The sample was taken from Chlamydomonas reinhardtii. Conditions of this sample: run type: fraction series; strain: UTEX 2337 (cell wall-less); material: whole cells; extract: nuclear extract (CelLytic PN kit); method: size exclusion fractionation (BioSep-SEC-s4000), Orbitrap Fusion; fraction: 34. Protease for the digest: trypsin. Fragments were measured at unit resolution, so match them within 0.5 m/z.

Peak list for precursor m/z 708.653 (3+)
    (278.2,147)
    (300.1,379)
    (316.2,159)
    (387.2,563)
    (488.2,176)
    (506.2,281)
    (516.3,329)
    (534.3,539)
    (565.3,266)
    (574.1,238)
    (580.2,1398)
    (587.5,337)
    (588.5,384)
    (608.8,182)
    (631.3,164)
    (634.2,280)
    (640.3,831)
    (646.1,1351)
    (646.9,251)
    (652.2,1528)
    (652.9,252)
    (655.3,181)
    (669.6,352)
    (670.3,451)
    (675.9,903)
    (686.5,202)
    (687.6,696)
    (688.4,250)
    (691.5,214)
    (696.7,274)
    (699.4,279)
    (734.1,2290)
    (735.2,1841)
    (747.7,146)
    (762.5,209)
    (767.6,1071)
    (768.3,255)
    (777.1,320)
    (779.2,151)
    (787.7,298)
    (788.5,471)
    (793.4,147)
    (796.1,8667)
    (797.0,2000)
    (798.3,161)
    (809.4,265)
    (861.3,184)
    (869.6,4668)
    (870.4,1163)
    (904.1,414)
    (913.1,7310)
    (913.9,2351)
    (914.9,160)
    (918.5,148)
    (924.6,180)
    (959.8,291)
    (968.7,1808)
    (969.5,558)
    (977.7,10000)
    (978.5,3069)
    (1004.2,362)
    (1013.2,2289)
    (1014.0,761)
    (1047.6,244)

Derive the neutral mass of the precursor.
2122.937 Da; that is (m/z − 1.00728) times 3.

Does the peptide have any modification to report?
Yes: carbamidomethylation on C7.

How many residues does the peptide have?
A total of 19 residues.

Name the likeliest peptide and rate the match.
VAESFGC(+57.02)NLVEGVMSHEMK
Confidence: 0.99
Next best: nothing close

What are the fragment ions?
300.1 b3, 387.2 b4, 516.3 b5-H2O, 534.3 b5, 580.2 y15³⁺, 646.1 y17-H2O³⁺, 652.2 y17³⁺, 675.9 y18³⁺, 687.6 y12²⁺, 762.5 y6, 767.6 y13²⁺, 796.1 y14²⁺, 869.6 y15²⁺, 913.1 y16²⁺, 968.7 y17-H2O²⁺ or y17-NH3²⁺, 977.7 y17²⁺, 1013.2 y18²⁺, 1047.6 y9

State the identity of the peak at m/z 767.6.
m/z 767.6 represents y13²⁺, namely the last 13 residues (CNLVEGVMSHEMK), charge 2+.

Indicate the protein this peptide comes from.
Peptidase M24 domain-containing protein (CHLRE_13g604650v5, A8JAW4), residues 170 to 188.

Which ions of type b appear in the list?
b3, b4 and b5.